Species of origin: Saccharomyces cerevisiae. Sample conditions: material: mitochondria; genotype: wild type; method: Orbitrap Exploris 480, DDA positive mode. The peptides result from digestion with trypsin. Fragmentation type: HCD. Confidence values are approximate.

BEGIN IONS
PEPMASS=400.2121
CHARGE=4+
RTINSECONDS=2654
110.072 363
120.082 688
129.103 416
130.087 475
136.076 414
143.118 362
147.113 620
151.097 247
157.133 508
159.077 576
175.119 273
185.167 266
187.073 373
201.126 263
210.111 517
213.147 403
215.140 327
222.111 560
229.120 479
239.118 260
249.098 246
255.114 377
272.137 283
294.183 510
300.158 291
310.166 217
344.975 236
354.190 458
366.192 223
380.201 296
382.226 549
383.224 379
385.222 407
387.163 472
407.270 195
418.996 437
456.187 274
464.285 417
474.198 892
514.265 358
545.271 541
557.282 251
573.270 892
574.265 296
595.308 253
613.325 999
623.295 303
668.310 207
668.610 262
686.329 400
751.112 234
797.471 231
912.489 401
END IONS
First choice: DRN(+0.98)SVIDAIVETHK, probability 0.98
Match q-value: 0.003
Taxon: Saccharomyces cerevisiae
Residues whose order the peaks leave open: D1-R2, A8-I9, T12-H13
Peak annotations: 613.325 [y5], 474.198 [b4], 573.270 [b5], 147.113 [y1], 545.271 [a5], 130.087 [y1-NH3], 387.163 [b3], 129.103 [y1-H2O], 385.222 [y3], 912.489 [y8], 255.114 [b2-NH3], 110.072 [imm. H], 514.265 [y4], 300.158 [internal IDA], 272.137 [b2], 456.187 [b4-H2O], 797.471 [y7]